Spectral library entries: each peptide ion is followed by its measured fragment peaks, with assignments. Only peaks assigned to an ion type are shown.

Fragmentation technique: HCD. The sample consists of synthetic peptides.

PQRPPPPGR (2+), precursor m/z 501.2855
620.350  100 <y6>, 382.219  39 <b3>, 175.119  20 <y1>, 492.773  18 <parent-NH3++>, 523.298  17 <y5>, 426.246  16 <y4>, 226.118  15 <b2>, 337.191  14 <b6++>,
288.666  11 <b5++>, 112.086  10 <imm(R-NH3)>, 365.193  10 <b3-NH3>, 603.328  9 <y6-NH3>, 827.444  9 <b8>, 354.223  9 <a3>, 759.428  8 <y7-NH3>, 240.141  8 <b4++>,
310.678  7 <y6++>, 198.123  7 <a2>, 506.274  6 <y5-NH3>, 157.108  6 <y1-H2O>, 887.480  6 <y8-NH3>, 158.091  5 <y1-NH3>, 409.219  5 <y4-NH3>, 312.164  5 <y3-NH3>
Reliability: 99%

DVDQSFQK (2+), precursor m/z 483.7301
187.108  100 <a2>, 752.358  29 <y6>, 215.103  15 <b2>, 509.273  10 <y4>, 258.145  8 <y2-NH3>, 244.093  7 <int(DQ)>, 275.172  7 <y2>, 620.306  6 <y5-NH3>,
637.332  6 <y5>, 422.240  6 <y3>, 147.113  5 <y1>, 313.115  5 <int(DQS-H2O)>, 331.125  4 <int(DQS)>, 257.161  4 <y2-H2O>, 735.335  4 <y6-NH3>, 129.103  3 <y1-H2O>,
130.087  3 <y1-NH3>, 276.135  2 <int(FQ)>, 363.167  2 <int(QSF)>, 619.322  2 <y5-H2O>, 330.130  2 <b3>, 120.081  2 <imm(F)>, 235.108  2 <int(SF)>, 734.348  2 <y6-H2O>,
207.113  1 <int(SF-CO)>, 478.194  1 <int(DQSF)>
Reliability: 99%

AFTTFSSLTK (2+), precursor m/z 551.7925
120.081  100 <imm(F)>, 191.118  90 <a2>, 682.376  31 <y6>, 884.472  31 <y8>, 535.308  26 <y5>, 219.113  26 <b2>, 783.424  24 <y7>, 248.160  24 <y2>,
129.102  13 <y1-H2O>, 448.276  13 <y4>, 147.113  11 <y1>, 130.086  10 <y1-NH3>, 185.092  10 <int(TT-H2O)>, 361.244  9 <y3>, 221.128  8 <int(FT-CO)>, 249.123  8 <int(FT)>,
304.129  6 <int(FSS-H2O)>, 203.101  6 <int(TT)>, 230.150  6 <y2-H2O>, 866.457  4 <y8-H2O>, 389.205  4 <int(SSLT)>, 507.270  4 <y9-H2O++>, 517.297  4 <y5-H2O>, 320.159  4 <b3>,
231.113  3 <int(FT-H2O)>, 664.366  3 <y6-H2O>, 403.197  3 <b4-H2O>, 765.412  3 <y7-H2O>, 302.149  3 <b3-H2O>, 215.139  3 <int(LT)>, 235.106  3 <int(FS)>, 322.141  2 <int(FSS)>,
430.264  2 <y4-H2O>
Reliability: 99%

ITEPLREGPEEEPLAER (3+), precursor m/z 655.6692
811.414  100 <y14++>, 585.336  59 <y5>, 197.129  39 <b2-H2O>, 926.460  38 <y16++>, 187.144  28 <a2>, 875.935  28 <y15++>, 175.119  27 <y1>, 866.930  16 <y15-H2O++>,
215.139  14 <b2>, 183.149  11 <int(PL-CO)>, 714.379  11 <y6>, 375.199  10 <y3>, 843.421  9 <y7>, 802.905  9 <y14-NH3++>, 293.172  9 <y5++>, 203.103  8 <int(TE-CO)>,
488.283  8 <y4>, 1126.539  8 <y10>, 326.172  7 <b3-H2O>, 211.144  6 <int(PL)>, 231.098  6 <int(TE)>, 568.310  6 <y5-NH3>, 1255.585  6 <y11>, 213.087  5 <int(TE-H2O)>,
802.409  5 <y14-H2O++>, 358.172  4 <y3-NH3>, 706.344  4 <y12++>, 762.888  4 <y13++>, 227.102  4 <int(EP)>, 1069.518  4 <y9>, 367.246  4 <int(PLR)>, 304.162  4 <y2>,
282.181  3 <int(PLA)>, 496.291  3 <int(EPLR)>, 201.087  3 <int(AE)>, 917.456  3 <y16-H2O++>, 697.833  3 <y12-NH3++>, 287.134  3 <y2-NH3>, 112.087  3 <imm(R-NH3)>, 158.093  3 <y1-NH3>,
553.310  3 <int(PLREG)>
Reliability: 99%